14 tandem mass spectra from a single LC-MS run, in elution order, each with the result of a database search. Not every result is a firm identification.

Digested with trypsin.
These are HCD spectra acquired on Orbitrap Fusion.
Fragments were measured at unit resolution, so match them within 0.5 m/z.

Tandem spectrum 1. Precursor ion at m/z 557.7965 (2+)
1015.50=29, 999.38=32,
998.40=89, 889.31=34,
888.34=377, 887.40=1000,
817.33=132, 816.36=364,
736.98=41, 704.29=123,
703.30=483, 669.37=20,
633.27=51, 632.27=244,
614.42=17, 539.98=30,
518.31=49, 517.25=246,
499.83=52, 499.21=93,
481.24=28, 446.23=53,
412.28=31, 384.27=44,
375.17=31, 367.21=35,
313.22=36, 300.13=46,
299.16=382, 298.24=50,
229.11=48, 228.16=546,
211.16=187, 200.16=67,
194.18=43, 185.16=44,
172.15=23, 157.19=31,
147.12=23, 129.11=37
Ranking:
* VQALADAAREA, probability 99%
Mass error: +0.5 ppm
Share of listed intensity explained: 88%
Residues whose order the peaks leave open: R9-A11
Interpreted peaks: y3 (375.17); y4 (446.23); y5 (517.25); y6 (632.27); y7 (703.30); y8 (816.36); y9 (887.40); y10 (1015.50); b2 (228.16); b3 (299.16); b4 (412.28); b7 (669.37); y10-NH3 (998.40); b2-NH3 (211.16); a2 (200.16); a4 (384.27); y5-H2O or y10-H2O++ (499.21); y5 iso1 (518.31); y6 iso1 (633.27); y7 iso1 (704.29); y8 iso1 (817.33); y9 iso1 (888.34); y10-NH3 iso1 (999.38)

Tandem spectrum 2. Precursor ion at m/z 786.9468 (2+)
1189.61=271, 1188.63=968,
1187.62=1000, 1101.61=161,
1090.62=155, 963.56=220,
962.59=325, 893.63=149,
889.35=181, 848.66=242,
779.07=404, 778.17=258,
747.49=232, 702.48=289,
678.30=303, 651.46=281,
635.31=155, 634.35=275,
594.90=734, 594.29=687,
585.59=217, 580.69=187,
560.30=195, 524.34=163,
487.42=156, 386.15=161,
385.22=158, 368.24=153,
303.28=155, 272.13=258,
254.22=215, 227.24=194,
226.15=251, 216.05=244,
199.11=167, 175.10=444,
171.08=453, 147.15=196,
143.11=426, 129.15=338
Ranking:
* AVTNPQNTLFAIKR, probability 99%
Mass error: +0.4 ppm
Share of listed intensity explained: 51%
Residues whose order the peaks leave open: A1-V2, A11-I12
Interpreted peaks: y1 (175.10); y2 (303.28); y4 (487.42); y5 (634.35); y6 (747.49); y7 (848.66); y8 (962.59); y9 (1090.62); y10 (1187.62); y11++ (651.46); b2 (171.08); b3 (272.13); b4 (386.15); b3-H2O (254.22); b4-H2O (368.24); a2 (143.11); b6-NH3 or y10++ (594.29); parent-H2O++ (778.17); y8 iso1 (963.56)

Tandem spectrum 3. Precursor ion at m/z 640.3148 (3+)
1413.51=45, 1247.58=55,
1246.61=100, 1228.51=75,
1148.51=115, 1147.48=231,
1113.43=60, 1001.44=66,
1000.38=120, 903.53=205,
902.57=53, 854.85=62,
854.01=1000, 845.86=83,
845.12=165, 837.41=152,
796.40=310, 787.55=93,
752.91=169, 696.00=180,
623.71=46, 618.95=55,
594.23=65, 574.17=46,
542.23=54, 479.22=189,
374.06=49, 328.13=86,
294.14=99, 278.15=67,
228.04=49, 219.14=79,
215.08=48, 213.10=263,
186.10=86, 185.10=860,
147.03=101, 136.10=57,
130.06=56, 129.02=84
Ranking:
* LVDSNGSVFYSRN(+0.98)GQFK, probability 98%
Mass error: +0.2 ppm
Share of listed intensity explained: 86%
Residues whose order the peaks leave open: G6-S7, S11-R12, G14-Q15
Interpreted peaks: y1 (147.03); y2 (294.14); y4 (479.22); y5 (594.23); y7 (837.41); y8 (1000.38); y9 (1147.48); y9++ (574.17); y10 (1246.61); y10++ (623.71); y12++ (696.00); y13++ (752.91); y14++ (796.40); y15++ (854.01); y16++ (903.53); b2 (213.10); b3 (328.13); b10++ (542.23); y1-H2O (129.02); y10-H2O (1228.51); y14-H2O++ (787.55); y15-H2O++ (845.12); a2 (185.10); Y immonium (136.10); y8 iso1 (1001.44); y9 iso1 (1148.51); y10 iso1 (1247.58)

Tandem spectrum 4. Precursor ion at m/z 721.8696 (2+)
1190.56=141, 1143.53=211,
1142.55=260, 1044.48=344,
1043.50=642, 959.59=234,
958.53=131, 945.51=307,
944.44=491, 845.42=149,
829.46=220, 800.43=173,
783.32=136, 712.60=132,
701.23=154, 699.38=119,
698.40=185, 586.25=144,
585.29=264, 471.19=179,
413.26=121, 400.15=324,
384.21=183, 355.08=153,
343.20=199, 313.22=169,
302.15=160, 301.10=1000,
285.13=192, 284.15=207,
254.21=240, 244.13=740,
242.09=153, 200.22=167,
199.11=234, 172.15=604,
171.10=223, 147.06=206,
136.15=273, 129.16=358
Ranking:
* NGQ(+0.98)VVDMLNGAVPK, probability 55%
* N(+0.98)GQVVDMLNGAVPK, probability 40%
The fragments leave the site open.
Interpreted peaks (best match): y1 (147.06); y2 (244.13); y3 (343.20); y6 (585.29); y7 (698.40); y8 (829.46); y9 (944.44); y10 (1043.50); y11 (1142.55); b2 (172.15); b3 (301.10); b4 (400.15); y1-H2O (129.16); b3-NH3 (284.15); y5 or a5 (471.19); y9 iso1 (945.51); y10 iso1 (1044.48); y11 iso1 (1143.53)

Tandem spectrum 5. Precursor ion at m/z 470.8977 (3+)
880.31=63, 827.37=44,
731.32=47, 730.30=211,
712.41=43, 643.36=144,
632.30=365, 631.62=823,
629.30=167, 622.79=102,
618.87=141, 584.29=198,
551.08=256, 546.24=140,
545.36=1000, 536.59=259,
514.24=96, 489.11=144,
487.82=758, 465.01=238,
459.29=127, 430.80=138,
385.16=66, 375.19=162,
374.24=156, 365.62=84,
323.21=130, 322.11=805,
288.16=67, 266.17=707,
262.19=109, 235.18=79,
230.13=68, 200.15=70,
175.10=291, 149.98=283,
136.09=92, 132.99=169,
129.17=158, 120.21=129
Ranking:
* (+43.01)-MFDNLTDRLSR, probability 85%
* other, probability 15%
Mass error: -0.6 ppm
Share of listed intensity explained: 57%
Residues whose order the peaks leave open: M1-F2, L5-D7
Interpreted peaks: y1 (175.10); y2 (262.19); y3 (375.19); y4++ (266.17); y7++ (430.80); y8++ (487.82); y9++ (545.36); b2 (322.11); b4 (551.08); b7 (880.31); y4-NH3 (514.24); y5-NH3 (629.30); y6++ or b6-H2O++ (374.24); y10++ or b10++ (618.87); parent-H2O+++ (465.01); F immonium (120.21)

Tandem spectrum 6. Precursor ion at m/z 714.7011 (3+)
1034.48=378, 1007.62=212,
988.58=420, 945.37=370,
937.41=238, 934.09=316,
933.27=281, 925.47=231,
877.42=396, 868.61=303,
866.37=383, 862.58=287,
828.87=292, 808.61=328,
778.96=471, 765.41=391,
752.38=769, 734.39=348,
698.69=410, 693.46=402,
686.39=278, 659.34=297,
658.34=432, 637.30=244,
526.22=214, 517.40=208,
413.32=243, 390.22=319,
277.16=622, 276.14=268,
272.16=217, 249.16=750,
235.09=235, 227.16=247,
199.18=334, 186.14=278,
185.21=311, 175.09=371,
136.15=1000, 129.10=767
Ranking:
* YLLLQQFSN(+0.98)PANPEIHEK, probability 40%
* YLLLQ(+0.98)QFSNPANPEIHEK, probability 25%
* YLLLQQ(+0.98)FSNPANPEIHEK, probability 25%
The fragments leave the site open.
Interpreted peaks (best match): y2 (276.14); y3 (413.32); y4 (526.22); y6 (752.38); y7 (866.37); y8 (937.41); y9 (1034.48); y15++ (877.42); b2 (277.16); b3 (390.22); b16++ (934.09); y1-H2O (129.10); y5-H2O (637.30); a2 (249.16); Y immonium (136.15)

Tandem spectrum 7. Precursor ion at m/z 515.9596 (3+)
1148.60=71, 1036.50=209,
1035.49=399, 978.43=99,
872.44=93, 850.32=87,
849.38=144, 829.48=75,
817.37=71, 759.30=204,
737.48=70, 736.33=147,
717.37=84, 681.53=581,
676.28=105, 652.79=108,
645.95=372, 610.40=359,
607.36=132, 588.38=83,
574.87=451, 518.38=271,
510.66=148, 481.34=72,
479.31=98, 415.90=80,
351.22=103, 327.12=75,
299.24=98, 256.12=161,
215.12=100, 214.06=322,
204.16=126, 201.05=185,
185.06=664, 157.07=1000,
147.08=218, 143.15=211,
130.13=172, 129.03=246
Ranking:
* ALAAALGQ(+0.98)IEKQFGK, probability 98%
Mass error: +0.5 ppm
Share of listed intensity explained: 75%
Residues whose order the peaks leave open: A1-L2
Interpreted peaks: y1 (147.08); y2 (204.16); y3 (351.22); y4 (479.31); y5 (607.36); y6 (736.33); y7 (849.38); y8 (978.43); y9 (1035.49); y9++ (518.38); y10 (1148.60); y10++ (574.87); y11++ (610.40); y12++ (645.95); y13++ (681.53); b2 (185.06); b3 (256.12); b4 (327.12); y1-H2O (129.03); a2 (157.07); a4 (299.24); y6 iso1 (737.48); y7 iso1 (850.32); y9 iso1 (1036.50)

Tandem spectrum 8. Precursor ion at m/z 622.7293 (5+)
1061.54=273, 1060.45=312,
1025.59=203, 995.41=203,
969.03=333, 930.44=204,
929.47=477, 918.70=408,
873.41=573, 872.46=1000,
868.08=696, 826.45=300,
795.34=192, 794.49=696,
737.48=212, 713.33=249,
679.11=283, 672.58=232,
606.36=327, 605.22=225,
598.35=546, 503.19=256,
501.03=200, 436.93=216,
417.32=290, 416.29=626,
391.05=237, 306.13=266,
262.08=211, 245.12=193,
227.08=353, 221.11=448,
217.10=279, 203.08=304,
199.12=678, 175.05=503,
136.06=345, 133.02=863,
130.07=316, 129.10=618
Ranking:
* LLEAKN(+0.98)STAMLTTFNEVNMKPIMDLRK, probability 90%
Mass error: +2.6 ppm
Share of listed intensity explained: 52%
Residues whose order the peaks leave open: E3-A9, E16-M19, P21-D24, L25-K27
Interpreted peaks: y3 (416.29); y7 (872.46); y7++ (436.93); y8++ (501.03); y12++ (737.48); y13++ (794.49); y14++ (868.08); y15++ (918.70); y16++ (969.03); y17++ (1025.59); b2 (227.08); b9 (929.47); b10 (1060.45); y1-H2O (129.10); a2 (199.12); y7 iso1 (873.41); b9 iso1 (930.44)

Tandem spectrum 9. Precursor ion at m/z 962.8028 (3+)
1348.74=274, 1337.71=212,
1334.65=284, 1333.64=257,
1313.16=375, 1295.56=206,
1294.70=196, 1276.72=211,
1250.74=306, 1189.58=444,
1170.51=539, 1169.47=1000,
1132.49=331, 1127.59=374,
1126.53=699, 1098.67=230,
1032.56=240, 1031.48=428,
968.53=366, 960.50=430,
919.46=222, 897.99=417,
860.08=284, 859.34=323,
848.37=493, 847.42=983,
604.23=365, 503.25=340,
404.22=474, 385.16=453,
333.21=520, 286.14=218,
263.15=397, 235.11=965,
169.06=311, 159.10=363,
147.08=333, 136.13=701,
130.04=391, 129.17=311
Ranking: unidentified

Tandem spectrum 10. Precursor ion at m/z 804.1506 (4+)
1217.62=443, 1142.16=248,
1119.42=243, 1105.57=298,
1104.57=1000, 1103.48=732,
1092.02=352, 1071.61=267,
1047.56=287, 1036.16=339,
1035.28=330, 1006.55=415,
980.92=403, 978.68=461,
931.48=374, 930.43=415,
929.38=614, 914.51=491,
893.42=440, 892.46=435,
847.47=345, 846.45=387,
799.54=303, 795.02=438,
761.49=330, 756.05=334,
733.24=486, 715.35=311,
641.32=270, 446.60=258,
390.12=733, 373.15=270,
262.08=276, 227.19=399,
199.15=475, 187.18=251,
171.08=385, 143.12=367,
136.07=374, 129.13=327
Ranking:
* VADDAPLMERVEYM(+15.99)LQSQINPQLAGHGGR as its M+2 isotope, probability 40%
* VADDAPLM(+15.99)ERVEYMLQSQINPQLAGHGGR as its M+2 isotope, probability 35%
* other, probability 25%
The fragments leave the site open.
Interpreted peaks (best match): y9 (892.46); y9++ (446.60); y10 (1006.55); y11 (1119.42); b2 (171.08); b19++ (1103.48); a2 (143.12); a4 (373.15); Y immonium (136.07)

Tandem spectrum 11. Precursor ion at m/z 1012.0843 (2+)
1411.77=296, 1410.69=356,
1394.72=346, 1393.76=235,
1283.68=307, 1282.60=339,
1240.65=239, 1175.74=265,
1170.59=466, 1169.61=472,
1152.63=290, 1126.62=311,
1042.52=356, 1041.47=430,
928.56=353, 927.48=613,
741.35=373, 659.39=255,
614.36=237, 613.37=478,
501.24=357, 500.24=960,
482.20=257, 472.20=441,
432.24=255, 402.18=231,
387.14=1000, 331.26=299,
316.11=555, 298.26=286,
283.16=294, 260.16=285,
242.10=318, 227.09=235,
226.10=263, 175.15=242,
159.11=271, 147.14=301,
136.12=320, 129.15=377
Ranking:
* SDIALIQIQNPK(+43.01)NLTAIK, probability 90%
Mass error: +3.3 ppm
Share of listed intensity explained: 78%
Residues whose order the peaks leave open: S1-I3, P11-K12, N13-L14
Interpreted peaks: y1 (147.14); y2 (260.16); y3 (331.26); y4 (432.24); y6 (659.39); y8 (927.48); y9 (1041.47); y10 (1169.61); y11 (1282.60); y12 (1410.69); b3 (316.11); b4 (387.14); b5 (500.24); b6 (613.37); b7 (741.35); y1-H2O (129.15); y2-H2O (242.10); y10-NH3 (1152.63); y12-NH3 (1393.76); b5-H2O (482.20); b11-H2O (1175.74); a2 (175.15); a5 (472.20); b5 iso1 (501.24); b6 iso1 (614.36); y8 iso1 (928.56); y9 iso1 (1042.52); y11 iso1 (1283.68); y12 iso1 (1411.77)

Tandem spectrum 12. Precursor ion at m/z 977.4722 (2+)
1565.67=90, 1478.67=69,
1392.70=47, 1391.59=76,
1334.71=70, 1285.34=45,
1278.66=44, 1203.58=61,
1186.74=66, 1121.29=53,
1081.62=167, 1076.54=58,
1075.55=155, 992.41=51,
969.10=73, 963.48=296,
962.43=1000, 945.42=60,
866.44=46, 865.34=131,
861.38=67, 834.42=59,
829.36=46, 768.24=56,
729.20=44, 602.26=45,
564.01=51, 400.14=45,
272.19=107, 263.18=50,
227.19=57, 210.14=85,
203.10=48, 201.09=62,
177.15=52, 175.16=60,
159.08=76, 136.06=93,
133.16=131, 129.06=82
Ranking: none found

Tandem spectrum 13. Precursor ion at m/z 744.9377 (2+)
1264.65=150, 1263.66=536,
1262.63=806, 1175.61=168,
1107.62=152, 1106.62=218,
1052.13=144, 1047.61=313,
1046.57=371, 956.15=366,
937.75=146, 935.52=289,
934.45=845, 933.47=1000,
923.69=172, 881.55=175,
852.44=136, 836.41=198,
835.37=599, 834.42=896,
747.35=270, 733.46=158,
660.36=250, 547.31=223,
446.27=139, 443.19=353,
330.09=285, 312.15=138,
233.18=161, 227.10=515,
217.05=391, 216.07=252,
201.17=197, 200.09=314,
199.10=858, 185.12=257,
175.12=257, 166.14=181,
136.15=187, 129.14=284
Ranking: none found

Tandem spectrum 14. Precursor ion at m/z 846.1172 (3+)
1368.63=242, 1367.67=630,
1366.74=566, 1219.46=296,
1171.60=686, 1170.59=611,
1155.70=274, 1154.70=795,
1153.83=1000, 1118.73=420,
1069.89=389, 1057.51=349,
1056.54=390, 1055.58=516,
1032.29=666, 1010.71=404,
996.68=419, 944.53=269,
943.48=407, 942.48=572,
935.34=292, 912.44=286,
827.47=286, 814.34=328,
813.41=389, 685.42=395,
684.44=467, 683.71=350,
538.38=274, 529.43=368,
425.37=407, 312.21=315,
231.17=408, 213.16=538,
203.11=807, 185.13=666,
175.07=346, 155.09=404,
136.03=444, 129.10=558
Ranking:
* VMAEN(+0.98)GRLNALPDVLEQFIHLR, probability 70%
* VMAENGRLN(+0.98)ALPDVLEQFIHLR, probability 20%
The fragments leave the site open.
Interpreted peaks (best match): y1 (175.07); y3 (425.37); y4 (538.38); y5 (685.42); y6 (813.41); y7 (942.48); y8 (1055.58); y9 (1154.70); y11 (1366.74); y11++ (683.71); y20++ (1153.83); y21++ (1219.46); b2 (231.17); b10++ (529.43); b11 (1170.59); a2 (203.11); y3++ or b2-H2O (213.16); y7 iso1 (943.48); y9 iso1 (1155.70)